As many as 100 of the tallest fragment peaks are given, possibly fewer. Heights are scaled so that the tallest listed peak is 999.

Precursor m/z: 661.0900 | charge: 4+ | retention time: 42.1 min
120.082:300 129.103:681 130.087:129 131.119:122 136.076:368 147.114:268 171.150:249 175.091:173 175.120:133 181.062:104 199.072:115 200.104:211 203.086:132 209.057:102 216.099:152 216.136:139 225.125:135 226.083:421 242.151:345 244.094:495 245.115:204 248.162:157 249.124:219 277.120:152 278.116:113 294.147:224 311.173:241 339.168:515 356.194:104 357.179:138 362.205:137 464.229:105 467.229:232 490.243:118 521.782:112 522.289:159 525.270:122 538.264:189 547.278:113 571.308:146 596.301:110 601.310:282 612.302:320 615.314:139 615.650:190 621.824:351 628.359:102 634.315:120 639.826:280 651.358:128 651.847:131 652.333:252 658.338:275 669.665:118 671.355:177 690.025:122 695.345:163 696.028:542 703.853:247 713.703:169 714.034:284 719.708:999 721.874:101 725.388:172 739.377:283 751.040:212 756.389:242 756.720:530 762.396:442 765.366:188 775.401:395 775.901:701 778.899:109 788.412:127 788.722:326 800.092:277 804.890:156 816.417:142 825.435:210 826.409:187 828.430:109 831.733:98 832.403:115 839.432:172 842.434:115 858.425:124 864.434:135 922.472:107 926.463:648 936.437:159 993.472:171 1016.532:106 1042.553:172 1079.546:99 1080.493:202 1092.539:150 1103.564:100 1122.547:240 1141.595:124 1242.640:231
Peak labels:
m/z 129.103: y1-H2O
m/z 130.087: y1-NH3
m/z 136.076: imm. Y
m/z 147.114: y1
m/z 200.104: QA internal
m/z 216.099: a2
m/z 216.136: SK internal
m/z 226.083: b2-H2O
m/z 242.151: LQ internal
m/z 244.094: b2
m/z 248.162: y2
m/z 278.116: YN internal
m/z 339.168: b3-H2O
m/z 356.194: NLQ internal
m/z 357.179: b3
m/z 362.205: y3
m/z 467.229: b4-H2O
m/z 525.270: y4
m/z 538.264: b5-H2O
m/z 612.302: y5
m/z 615.314: y16^3
m/z 615.650: y16^3 13C
m/z 621.824: y11^2
m/z 652.333: b6-NH3
m/z 658.338: y17^3
m/z 671.355: y12^2
m/z 696.028: y18^3
m/z 719.708: y19^3
m/z 725.388: y6
m/z 762.396: y20^3
m/z 778.899: y14^2
m/z 800.092: y21^3
m/z 839.432: y7
m/z 922.472: y16^2
m/z 926.463: y8
m/z 1141.595: y10
m/z 1242.640: y11
Proposed peptides:
- ENLQALERMNTVTSKSNLSYNTK - confident
Modifications: none | Error: +5.0 ppm | Explained intensity: 48% | Protein's organism: Homo sapiens | Residues the ladder does not order: E1-N2, R8-M9, N10-T11, S14-K15

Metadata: Sampled organism(s): Homo sapiens. Digest: trypsin. Fragmented using HCD.